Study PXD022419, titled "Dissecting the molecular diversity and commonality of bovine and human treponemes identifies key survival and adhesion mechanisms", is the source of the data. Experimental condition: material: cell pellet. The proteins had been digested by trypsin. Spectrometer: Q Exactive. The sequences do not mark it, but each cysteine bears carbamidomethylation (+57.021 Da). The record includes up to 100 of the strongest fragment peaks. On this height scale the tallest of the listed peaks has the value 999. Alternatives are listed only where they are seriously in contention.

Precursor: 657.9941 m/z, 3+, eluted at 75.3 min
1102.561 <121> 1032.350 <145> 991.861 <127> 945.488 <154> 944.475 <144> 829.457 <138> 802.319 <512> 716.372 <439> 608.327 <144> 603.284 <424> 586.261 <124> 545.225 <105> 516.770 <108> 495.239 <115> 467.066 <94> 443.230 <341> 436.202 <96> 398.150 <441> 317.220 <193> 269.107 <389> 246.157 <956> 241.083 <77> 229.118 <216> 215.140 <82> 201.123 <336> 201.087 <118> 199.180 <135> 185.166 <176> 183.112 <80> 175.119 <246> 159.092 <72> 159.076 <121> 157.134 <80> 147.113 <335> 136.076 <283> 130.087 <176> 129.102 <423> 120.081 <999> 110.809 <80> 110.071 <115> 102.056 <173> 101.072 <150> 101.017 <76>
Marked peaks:
175.12: y1 +R
246.16: y2 +A
603.28: y5 +QND
716.37: y6 +L
829.46: y7 +L
944.48: y8 +D
269.11: b2 +MH
398.15: b3 +E
545.23: b4 +F
802.32: b6 +QE
586.26: y5-NH3
201.12: int. ID-CO
229.12: int. ID
101.07: Q immonium
102.06: E immonium
110.07: H immonium
120.08: F immonium
Sequences that fit:
1) MHEFQEIIDLLQNDAR	confident
Elemental formula: C85H134N24O28S | Mass error: +4.3 ppm | Bond coverage: 10 of 15 | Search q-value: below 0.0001 | Precursor neutral mass: 1970.960 Da | Order not shown by the fragments: M1-H2, Q5-E6, Q12-D14